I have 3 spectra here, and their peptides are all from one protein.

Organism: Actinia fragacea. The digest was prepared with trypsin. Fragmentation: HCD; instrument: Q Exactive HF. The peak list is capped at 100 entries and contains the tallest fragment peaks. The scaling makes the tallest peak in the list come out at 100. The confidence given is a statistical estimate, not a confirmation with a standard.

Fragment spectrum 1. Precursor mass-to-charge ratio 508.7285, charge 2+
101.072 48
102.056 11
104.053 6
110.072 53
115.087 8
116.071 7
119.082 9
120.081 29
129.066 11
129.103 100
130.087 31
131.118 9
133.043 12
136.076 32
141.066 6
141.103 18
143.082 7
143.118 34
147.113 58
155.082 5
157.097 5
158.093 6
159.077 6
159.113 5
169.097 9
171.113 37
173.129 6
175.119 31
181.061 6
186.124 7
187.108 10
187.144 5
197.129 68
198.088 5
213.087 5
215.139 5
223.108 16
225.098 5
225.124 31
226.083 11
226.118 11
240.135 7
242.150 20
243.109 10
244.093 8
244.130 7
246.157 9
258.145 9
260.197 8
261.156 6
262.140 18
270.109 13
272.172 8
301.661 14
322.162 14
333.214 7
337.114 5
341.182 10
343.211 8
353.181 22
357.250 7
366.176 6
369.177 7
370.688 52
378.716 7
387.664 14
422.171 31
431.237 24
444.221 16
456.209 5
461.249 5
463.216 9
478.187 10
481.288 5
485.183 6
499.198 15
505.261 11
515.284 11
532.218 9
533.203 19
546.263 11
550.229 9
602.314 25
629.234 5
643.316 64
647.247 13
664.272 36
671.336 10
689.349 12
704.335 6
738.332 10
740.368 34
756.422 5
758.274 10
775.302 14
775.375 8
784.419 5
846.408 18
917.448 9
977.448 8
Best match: [Gln->pyro-Glu]-QLQNQC[Carbamidomethyl]DK [confident, 99%]
Labelled peaks:
ion	m/z
y1	147.113
y2	262.140
y3	422.171
y4	550.229
y5	664.272
b2	225.124
b3	353.181
y1-H2O	129.103
y1-NH3	130.087
y2-H2O	244.130
y4-H2O	532.218
y4-NH3	533.203
y5-NH3	647.247
y6-NH3	775.302
y6-H2O^2	387.664
a2	197.129
Q immonium	101.072
C(cam) immonium	133.043

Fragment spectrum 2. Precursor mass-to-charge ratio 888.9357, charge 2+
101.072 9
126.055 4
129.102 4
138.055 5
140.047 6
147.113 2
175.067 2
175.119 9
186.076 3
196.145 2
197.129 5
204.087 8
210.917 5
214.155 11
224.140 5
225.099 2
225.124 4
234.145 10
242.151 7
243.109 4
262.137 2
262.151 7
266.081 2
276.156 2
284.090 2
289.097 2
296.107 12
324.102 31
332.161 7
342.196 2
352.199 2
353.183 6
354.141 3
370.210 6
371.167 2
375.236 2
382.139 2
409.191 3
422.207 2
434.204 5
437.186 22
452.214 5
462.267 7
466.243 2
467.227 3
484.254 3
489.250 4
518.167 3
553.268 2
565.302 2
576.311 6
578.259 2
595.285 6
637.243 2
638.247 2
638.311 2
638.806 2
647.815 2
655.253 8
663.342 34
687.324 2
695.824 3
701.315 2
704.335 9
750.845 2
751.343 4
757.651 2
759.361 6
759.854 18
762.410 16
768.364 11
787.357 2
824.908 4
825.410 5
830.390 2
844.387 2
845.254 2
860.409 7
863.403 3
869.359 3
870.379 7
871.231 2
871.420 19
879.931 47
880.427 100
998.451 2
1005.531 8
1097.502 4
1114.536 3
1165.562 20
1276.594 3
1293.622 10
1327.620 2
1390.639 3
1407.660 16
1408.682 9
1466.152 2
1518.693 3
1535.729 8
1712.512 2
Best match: QLQNQC[Carbamidomethyl]DKVSNSLSR [confident, 99%]
Labelled peaks:
ion	m/z
y1	175.119
y2	262.151
y3	375.236
y4	462.267
y5	576.311
y6	663.342
y7	762.410
y9	1005.531
y10	1165.562
y11	1293.622
y12	1407.660
y12^2	704.335
y13	1535.729
y13^2	768.364
y14^2	824.908
b2	242.151
b3	370.210
b4	484.254
b9	1114.536
y11-NH3	1276.594
y11-H2O^2	638.311
y11-NH3^2	638.806
y12-NH3	1390.639
y12-NH3^2	695.824
y13-NH3	1518.693
y13-H2O^2	759.361
y13-NH3^2	759.854
b2-H2O	224.140
b2-NH3	225.124
b3-H2O	352.199
b3-NH3	353.183
b4-H2O	466.243
b4-NH3	467.227
b5-NH3	595.285
b7-H2O	869.359
b9-NH3	1097.502
a1	101.072
a2	214.155
prec-H2O^2	879.931
prec-NH3^2	880.427
int(QN)	243.109
int(QC[Carbamidomethyl])	289.097
int(QNQ)	371.167
int(NQC[Carbamidomethyl]D)	518.167
y14^2 iso1	825.410

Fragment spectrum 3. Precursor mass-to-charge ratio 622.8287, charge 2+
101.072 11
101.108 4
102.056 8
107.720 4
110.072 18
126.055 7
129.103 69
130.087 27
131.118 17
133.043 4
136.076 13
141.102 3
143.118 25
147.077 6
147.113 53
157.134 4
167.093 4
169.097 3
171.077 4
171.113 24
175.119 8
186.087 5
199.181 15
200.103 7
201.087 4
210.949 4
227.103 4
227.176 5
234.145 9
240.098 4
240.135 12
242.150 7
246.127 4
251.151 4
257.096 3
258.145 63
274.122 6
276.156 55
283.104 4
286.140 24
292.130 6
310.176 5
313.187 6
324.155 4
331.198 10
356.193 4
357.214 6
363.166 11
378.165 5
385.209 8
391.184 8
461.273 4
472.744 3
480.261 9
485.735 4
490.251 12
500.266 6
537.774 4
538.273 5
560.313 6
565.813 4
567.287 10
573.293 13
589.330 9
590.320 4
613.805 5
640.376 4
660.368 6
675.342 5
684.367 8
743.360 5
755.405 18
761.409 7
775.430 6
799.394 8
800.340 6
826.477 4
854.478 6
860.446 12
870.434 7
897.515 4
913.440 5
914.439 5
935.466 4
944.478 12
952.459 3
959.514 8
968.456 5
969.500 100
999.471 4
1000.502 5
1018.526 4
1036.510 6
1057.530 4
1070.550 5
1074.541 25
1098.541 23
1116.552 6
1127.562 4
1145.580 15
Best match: VADVVRDVDEK [confident, 99%]
Labelled peaks:
ion	m/z
y1	147.113
y2	276.156
y3	391.184
y4	490.251
y7	860.446
y8	959.514
y8^2	480.261
y9	1074.541
y9^2	537.774
y10	1145.580
y10^2	573.293
b2	171.113
b3	286.140
b4	385.209
b6	640.376
b7	755.405
b8	854.478
b9	969.500
b10	1098.541
y1-H2O	129.103
y1-NH3	130.087
y10-H2O	1127.562
a2	143.118
a3	258.145
a4	357.214
a8	826.477
a10	1070.550
K immonium	101.108
E immonium	102.056
y9^2 iso1	538.273

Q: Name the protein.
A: Tropomyosin-1-like (LOC116307355, A0A6P8J928, Actinia tenebrosa).

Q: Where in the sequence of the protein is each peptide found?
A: VADVVRDVDEK (106-116), QLQNQCDK (206-213), QLQNQCDKVSNSLSR (206-220).

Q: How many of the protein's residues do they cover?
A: A total of 26 of 244 residues (11%).